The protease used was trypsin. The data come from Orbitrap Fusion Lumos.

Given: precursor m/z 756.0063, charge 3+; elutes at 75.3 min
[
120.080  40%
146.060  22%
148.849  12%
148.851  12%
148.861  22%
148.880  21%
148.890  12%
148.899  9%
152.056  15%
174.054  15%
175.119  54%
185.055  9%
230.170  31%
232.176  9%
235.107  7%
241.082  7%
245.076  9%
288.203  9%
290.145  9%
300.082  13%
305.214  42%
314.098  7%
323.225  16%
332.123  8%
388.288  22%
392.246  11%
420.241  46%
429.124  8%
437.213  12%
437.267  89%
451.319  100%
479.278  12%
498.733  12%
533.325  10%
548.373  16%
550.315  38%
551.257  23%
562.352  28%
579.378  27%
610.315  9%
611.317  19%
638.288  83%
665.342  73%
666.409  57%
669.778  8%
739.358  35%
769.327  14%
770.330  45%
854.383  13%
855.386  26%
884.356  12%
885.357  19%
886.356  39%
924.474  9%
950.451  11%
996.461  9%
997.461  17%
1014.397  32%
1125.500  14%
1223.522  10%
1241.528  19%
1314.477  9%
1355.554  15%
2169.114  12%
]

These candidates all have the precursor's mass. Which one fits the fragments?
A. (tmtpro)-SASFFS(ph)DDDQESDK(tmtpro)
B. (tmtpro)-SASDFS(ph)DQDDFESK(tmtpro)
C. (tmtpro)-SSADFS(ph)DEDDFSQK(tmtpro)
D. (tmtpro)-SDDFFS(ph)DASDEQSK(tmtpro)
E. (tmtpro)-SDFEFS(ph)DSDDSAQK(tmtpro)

C; (tmtpro)-SSADFS(ph)DEDDFSQK(tmtpro). The counts of b and y ions that match are 4 for A, 4 for B, 7 for C, 3 for D and 3 for E.

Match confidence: confident
Annotation: 120.080 imm F; 305.214 tag ion; 392.246 b1; 451.319 y1; 479.278 b2; 550.315 b3; 562.352 y2-17; 579.378 y2; 665.342 b4; 666.409 y3; 885.357 y12-18^2; 996.461 b7-98; 1125.500 b8-98; 1355.554 b10-98